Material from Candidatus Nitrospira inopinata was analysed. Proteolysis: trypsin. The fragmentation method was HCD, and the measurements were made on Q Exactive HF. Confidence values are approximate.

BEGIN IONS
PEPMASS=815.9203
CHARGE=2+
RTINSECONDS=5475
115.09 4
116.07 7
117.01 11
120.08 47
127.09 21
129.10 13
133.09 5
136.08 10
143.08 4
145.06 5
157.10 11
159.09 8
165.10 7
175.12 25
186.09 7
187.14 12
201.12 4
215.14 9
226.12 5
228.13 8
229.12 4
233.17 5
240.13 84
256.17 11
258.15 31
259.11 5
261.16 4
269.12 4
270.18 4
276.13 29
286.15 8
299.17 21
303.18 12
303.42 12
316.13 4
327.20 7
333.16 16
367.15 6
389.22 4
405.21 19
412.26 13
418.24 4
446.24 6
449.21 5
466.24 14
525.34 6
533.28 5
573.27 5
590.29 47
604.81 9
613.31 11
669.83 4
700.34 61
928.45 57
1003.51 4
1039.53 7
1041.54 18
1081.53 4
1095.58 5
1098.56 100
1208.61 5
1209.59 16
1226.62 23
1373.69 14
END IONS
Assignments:
175.12  y1 +R
303.18  y2 +Q
466.24  y3 +Y
613.31  y4 +F
700.34  y5 +S
928.45  y7 +ID
1041.54  y8 +L
1098.56  y9 +G
1226.62  y10 +Q
1373.69  y11 +F
145.06  b1 +[Carbamyl]-T
258.15  b2 +I
405.21  b3 +F
590.29  b5 +QG
286.15  y2-17
449.21  y3-17
1081.53  y9-17
1208.61  y10-18
1209.59  y10-17
604.81  y10-18^2
240.13  b2-18
573.27  b5-17
186.09  int QG
201.12  int ID-28
229.12  int ID
233.17  int IF-28
261.16  int IF
276.13  int FQ
299.17  int QGL
333.16  int FQG
389.22  int IFQ
412.26  int QGLI
446.24  int IFQG
120.08  immonium F
136.08  immonium Y
Rank 1: [Carbamyl]-TIFQGLIDSFYQR
Est. probability: 0.90
PTMs: carbamylation on the N-terminus
Elemental formula: C75H111N19O22
Intensity explained: 77%
Protein: Putative Signal peptide peptidase SppA (NITINOP_2880, A0A0S4KTS5)
Protein positions: 200-212
Species: Candidatus Nitrospira
Observed mass: 1629.826 Da
Order not fixed by the main ion series: I7-D8